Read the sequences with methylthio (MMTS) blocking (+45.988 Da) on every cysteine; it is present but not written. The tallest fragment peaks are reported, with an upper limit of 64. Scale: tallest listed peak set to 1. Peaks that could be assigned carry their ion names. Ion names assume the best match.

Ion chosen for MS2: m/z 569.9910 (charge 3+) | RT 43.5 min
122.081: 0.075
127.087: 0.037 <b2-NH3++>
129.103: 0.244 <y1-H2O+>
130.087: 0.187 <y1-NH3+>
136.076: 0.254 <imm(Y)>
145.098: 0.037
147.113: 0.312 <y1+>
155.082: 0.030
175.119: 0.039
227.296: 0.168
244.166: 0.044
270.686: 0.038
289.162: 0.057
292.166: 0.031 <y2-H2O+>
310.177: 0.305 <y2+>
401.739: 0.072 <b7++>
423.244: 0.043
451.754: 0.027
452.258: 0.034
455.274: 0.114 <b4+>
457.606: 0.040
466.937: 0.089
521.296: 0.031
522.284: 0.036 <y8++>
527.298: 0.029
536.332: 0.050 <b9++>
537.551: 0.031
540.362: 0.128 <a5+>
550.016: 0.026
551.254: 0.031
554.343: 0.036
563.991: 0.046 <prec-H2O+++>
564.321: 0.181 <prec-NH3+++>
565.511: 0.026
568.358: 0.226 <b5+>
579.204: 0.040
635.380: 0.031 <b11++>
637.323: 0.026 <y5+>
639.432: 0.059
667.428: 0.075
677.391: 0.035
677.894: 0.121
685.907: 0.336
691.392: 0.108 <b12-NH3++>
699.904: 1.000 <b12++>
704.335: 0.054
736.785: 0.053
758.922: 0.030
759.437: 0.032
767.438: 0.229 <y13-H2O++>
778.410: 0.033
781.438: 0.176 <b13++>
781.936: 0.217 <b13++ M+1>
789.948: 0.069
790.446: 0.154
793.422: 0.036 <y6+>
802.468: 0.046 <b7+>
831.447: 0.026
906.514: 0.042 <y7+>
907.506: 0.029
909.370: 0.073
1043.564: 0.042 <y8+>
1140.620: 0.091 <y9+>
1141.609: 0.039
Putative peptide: RIQGIPHLRPTEYK - very high
Mods: none
Molecular formula: C77H126N24O20
Calculated monoisotopic mass: 1706.9580 Da
Mass error: -4.0 ppm
Explained intensity: 66%
Bond coverage: 9 of 13
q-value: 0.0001
Organism: Arabidopsis thaliana
Precursor neutral mass: 1706.951 Da
Residues whose order the peaks leave open: R1-G4, P10-T11

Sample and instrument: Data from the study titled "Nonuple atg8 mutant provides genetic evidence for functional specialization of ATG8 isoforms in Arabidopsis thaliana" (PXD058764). Source species: Arabidopsis thaliana. The sample: strain: Col-0; material: seedlings, 7-day-old; extract: streptavidin pull-down of biotinylated proteins, on-bead trypsin digest. The peptides come from proteins digested with trypsin. The instrument in this experiment was Orbitrap Exploris 480; ions were fragmented by HCD.